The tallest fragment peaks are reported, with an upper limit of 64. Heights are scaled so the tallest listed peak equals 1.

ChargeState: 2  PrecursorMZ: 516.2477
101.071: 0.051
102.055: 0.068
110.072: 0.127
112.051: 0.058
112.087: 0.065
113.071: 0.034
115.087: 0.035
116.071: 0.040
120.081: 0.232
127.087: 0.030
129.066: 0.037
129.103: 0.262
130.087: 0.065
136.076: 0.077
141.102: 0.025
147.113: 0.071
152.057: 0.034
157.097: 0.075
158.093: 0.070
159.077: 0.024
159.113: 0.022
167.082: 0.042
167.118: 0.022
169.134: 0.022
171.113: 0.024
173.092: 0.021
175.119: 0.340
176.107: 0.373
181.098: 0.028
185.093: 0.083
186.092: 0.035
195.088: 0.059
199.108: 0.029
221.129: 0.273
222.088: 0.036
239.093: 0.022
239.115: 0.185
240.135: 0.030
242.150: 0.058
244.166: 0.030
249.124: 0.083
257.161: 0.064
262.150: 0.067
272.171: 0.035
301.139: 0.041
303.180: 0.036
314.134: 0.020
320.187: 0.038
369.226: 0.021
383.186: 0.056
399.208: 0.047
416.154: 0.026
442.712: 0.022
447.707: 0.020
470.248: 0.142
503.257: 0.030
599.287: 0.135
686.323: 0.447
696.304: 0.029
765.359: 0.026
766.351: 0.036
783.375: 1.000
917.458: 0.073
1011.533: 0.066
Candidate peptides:
1. FTPSEAHSR (0.99)
Chemical formula: C44H66N14O15 | Calculated monoisotopic mass: 1030.4832 Da | Precursor mass error: -2.3 ppm | Matched intensity: 61% | Backbone bonds with an ion: 8 of 8 | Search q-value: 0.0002 | Precursor neutral mass: 1030.481 Da | Residues the ladder does not order: none
Fragment matches: 175.119 (y1); 262.150 (y2); 399.208 (y3); 470.248 (y4); 599.287 (y5); 686.323 (y6); 783.375 (y7); 442.712 (y8^2); 249.124 (b2); 158.093 (y1-17); 765.359 (y7-18); 766.351 (y7-17); 383.186 (y7-18^2); 221.129 (a2); 157.097 (internal-PS-28); 167.082 (internal-PS-18); 171.113 (internal-TP-28); 181.098 (internal-TP-18); 185.093 (internal-PS); 199.108 (internal-TP); 314.134 (internal-PSE); 102.055 (imm. E); 110.072 (imm. H); 112.087 (imm. R-17); 120.081 (imm. F)

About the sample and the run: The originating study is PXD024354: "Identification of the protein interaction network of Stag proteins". Sample source (organism): Homo sapiens. The study maps chromatin-bound STAG1 (SA1) interaction partners in HCT116 cells with and without acute auxin-induced RAD21 (cohesin) degradation. SA1 immunoprecipitations from untreated, auxin-treated, control siRNA and SA1 siRNA cells, plus IgG mock pulldowns, were compared by label-free quantification in three biological replicates. Conditions of this sample: strain: HCT116 RAD21-mAID-mClover OsTIR1; material: chromatin-bound protein immunoprecipitate. Proteins were digested with trypsin. The mass spectrometer was Q Exactive. Charge deconvolution was applied to those fragments whose charge was readable.